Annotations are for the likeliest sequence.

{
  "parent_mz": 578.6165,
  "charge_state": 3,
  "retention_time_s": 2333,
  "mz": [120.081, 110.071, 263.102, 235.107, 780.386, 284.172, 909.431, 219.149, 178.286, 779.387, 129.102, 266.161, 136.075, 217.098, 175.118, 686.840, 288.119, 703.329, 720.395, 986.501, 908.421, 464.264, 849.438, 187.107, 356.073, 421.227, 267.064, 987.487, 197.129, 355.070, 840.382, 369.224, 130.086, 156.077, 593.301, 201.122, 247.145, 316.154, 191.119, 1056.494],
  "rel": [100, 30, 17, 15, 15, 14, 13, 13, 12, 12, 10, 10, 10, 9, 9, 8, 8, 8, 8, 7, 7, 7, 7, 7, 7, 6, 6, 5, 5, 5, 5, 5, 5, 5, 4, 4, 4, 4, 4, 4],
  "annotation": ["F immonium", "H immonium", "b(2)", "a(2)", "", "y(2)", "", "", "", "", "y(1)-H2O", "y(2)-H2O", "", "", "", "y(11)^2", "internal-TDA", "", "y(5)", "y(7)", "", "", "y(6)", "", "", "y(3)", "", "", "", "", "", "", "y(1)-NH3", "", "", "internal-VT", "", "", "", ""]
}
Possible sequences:
* FDVTDAVHEWLHHK (prob. 99%)
Chemical formula: C80H112N22O22
Calculated mass: 1732.8322 Da
Mass error: -2.6 ppm
Matched intensity: 57%
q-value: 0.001
Species: Homo sapiens
Peptide ends: one end was not made by the enzyme
Order not fixed by the main ion series: F1-D2, T4-V7, W10-L11, H13-K14

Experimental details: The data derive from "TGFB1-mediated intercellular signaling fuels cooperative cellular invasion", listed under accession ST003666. The sample originates from Homo sapiens. Conditions of this sample: material: conditioned medium; strain: follower subpopulation. Enzymatic digestion was performed using trypsin. The measurements used Thermo Orbitrap Fusion Lumos Tribrid as the mass spectrometer and HCD for fragmentation.